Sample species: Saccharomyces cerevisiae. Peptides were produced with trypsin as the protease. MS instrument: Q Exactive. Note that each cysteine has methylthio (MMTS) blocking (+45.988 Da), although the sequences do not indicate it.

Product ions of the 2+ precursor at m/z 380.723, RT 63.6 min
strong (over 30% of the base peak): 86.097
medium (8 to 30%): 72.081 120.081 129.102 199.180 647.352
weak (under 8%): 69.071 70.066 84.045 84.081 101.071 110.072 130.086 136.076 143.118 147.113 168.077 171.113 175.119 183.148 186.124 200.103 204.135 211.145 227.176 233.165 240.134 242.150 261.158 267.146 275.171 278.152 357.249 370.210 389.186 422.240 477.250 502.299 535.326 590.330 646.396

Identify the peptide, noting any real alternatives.
* IGLAQMK, secure, 99%

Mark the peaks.
147.11: y1
278.15: y2
477.25: y4
590.33: y5
647.35: y6
171.11: b2
129.10: y1-18
130.09: y1-17
389.19: y3-17
143.12: a2
200.10: internal-AQ
242.15: internal-GLA
370.21: internal-GLAQ
84.05: immonium Q-17
84.08: immonium K-17
86.10: immonium L/I
101.07: immonium Q